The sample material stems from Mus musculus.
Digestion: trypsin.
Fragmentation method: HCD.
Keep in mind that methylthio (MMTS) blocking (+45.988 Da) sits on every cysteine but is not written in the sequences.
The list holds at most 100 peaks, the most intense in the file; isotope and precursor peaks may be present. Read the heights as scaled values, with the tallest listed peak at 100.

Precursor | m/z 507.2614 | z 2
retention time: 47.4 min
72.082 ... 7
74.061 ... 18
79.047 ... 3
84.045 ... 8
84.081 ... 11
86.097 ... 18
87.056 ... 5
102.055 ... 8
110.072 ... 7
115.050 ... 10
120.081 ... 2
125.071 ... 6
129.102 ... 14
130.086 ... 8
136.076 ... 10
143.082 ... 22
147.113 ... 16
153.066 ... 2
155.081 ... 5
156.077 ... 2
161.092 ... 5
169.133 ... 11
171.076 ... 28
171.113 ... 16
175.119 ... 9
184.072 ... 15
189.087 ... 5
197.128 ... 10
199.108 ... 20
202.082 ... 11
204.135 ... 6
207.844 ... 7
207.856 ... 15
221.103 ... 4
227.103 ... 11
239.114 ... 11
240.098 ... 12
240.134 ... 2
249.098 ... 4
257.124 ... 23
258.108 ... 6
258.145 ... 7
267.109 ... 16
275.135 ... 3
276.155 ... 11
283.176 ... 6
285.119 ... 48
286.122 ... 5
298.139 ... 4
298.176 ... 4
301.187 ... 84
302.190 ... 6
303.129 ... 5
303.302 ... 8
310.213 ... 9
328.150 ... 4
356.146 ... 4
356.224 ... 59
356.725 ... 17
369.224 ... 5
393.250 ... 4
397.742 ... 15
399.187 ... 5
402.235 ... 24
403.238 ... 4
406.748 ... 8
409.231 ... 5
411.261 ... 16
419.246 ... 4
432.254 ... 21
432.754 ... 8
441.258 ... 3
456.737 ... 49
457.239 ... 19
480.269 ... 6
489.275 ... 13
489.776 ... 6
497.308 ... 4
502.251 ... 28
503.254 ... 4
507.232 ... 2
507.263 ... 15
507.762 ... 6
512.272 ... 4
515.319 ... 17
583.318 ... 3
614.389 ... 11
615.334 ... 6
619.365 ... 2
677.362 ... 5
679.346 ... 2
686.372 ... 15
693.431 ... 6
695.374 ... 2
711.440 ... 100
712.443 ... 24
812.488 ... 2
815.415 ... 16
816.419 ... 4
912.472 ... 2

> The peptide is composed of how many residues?
Length: 9 residues.

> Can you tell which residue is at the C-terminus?
Residue: lysine (K).

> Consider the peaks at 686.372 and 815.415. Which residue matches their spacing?
The residue mass of glutamate (E) is 129.043, which matches the gap of 129.043.

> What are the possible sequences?
TPEALPEEK - 99%

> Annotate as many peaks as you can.
74.061 (a1), 84.045 (immonium E-H2O), 84.081 (immonium K-NH3), 86.097 (immonium L/I), 102.055 (immonium E), 129.102 (y1-H2O), 130.086 (y1-NH3), 147.113 (y1), 171.113 (a2), 199.108 (b2), 258.145 (y2-H2O), 276.155 (y2), 298.139 (int. PEA), 328.150 (b3), 356.146 (int. PEE), 399.187 (b4), 456.737 (y8++), 457.239 (y8++ 13C), 502.251 (y4), 503.254 (y4 13C), 507.263 (p++), 507.762 (p++ 13C), 512.272 (b5), 615.334 (y5), 686.372 (y6), 815.415 (y7), 816.419 (y7 13C), 912.472 (y8)

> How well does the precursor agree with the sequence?
Calculated m/z 507.2611 implies an error of +0.5 ppm.

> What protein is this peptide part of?
Zinc finger, C3H1-type containing (Zfc3h1, B2RT41), residues 769 to 777.